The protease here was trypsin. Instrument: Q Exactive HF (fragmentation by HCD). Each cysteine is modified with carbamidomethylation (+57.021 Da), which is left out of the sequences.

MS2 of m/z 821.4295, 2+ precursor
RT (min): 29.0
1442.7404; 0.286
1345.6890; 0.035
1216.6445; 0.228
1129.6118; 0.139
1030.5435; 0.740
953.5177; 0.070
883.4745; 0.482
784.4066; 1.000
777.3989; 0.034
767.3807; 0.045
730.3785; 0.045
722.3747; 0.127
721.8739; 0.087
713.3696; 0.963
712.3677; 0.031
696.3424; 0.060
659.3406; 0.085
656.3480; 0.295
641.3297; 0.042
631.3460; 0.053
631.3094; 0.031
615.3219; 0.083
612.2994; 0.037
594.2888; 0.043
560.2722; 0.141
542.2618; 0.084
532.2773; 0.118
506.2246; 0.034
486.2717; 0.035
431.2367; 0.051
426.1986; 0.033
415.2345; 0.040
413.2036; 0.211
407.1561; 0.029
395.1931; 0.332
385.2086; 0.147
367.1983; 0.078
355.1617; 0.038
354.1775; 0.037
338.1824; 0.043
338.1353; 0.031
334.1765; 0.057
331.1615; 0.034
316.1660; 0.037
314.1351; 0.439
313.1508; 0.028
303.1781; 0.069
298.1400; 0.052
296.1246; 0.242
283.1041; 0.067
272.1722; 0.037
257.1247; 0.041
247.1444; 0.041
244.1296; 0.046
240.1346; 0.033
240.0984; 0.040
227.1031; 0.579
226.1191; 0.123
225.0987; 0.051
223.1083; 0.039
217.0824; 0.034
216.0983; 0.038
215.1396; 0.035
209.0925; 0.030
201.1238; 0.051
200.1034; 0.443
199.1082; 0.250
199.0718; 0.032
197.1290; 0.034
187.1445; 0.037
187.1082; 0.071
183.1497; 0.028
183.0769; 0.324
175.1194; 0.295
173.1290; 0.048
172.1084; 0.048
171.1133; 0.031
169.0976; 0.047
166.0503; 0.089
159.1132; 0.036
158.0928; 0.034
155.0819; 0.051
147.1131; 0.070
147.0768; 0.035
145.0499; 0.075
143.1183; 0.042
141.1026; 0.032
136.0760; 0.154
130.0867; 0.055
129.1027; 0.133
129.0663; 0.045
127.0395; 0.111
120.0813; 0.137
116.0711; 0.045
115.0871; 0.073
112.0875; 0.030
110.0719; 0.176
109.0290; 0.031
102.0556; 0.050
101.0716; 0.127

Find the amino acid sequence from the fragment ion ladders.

The neutral mass of the precursor (m/z 821.4295, 2+) is 1640.844 Da.

From a start of water plus a proton (19.018), the y ions read from the C-terminal end:
y1 175.1194: +156.1016 = R
y2 303.1781: +128.0587 = Q
y3 431.2367: +128.0586 = Q
y5 656.3480: +225.1113 = perhaps P + Q (order unknown)
y6 713.3696: +57.0216 = G
y7 784.4066: +71.0370 = A
y8 883.4745: +99.0679 = V
y9 1030.5435: +147.0690 = F
y10 1129.6118: +99.0683 = V
y11 1216.6445: +87.0327 = S
y12 1345.6890: +129.0445 = E
y13 1442.7404: +97.0514 = P
From the last y ion to the whole peptide (MH+): 199.11 = perhaps A + Q (order unknown)

b series, read from the N-terminus, starting from a proton (1.007):
b2 200.1034: +199.0961 = perhaps A + Q (order unknown)
b4 426.1986: +226.0952 = perhaps E + P (order unknown)
b6 612.2994: +186.1008 = perhaps S + V (order unknown)

What the steps support is [gap 199.0961]PESVFVAG[gap 225.1113]QQR; they leave the rest open.

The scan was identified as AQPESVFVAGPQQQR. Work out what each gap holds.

The gap of 199.0961 is AQ, calculated 199.096.
The gap of 225.1113 is PQ, calculated 225.111.
Its calculated mass is 1640.827 Da, and the precursor gives 1640.844.

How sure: 99%
Labelled peaks: 175.1194 is y1; 303.1781 is y2; 431.2367 is y3; 656.3480 is y5; 713.3696 is y6; 784.4066 is y7; 883.4745 is y8; 1030.5435 is y9; 1129.6118 is y10; 1216.6445 is y11; 1345.6890 is y12; 1442.7404 is y13; 721.8739 is y13++; 200.1034 is b2; 426.1986 is b4; 612.2994 is b6; 158.0928 is y1-NH3; 696.3424 is y6-NH3; 767.3807 is y7-NH3; 183.0769 is b2-NH3; 594.2888 is b6-H2O; 172.1084 is a2; 129.0663 is int(AG); 143.1183 is int(VA-CO); 155.0819 is int(GP); 159.1132 is int(SV-CO); 169.0976 is int(SV-H2O); 171.1133 is int(VA); 187.1082 is int(SV); 199.0718 is int(ES-H2O); 199.1082 is int(PE-CO); 209.0925 is int(PE-H2O); 217.0824 is int(ES); 226.1191 is int(QP); 227.1031 is int(PE); 247.1444 is int(VF); 257.1247 is int(QQ); 296.1246 is int(PES-H2O); 314.1351 is int(PES); 316.1660 is int(SVF-H2O); 334.1765 is int(SVF); 354.1775 is int(PQQ); 355.1617 is int(QPE); 413.2036 is int(PESV); 560.2722 is int(PESVF); 659.3406 is int(PESVFV); 101.0716 is imm. Q; 102.0556 is imm. E; 112.0875 is imm. R-NH3; 120.0813 is imm. F; 722.3747 is y13++ 13C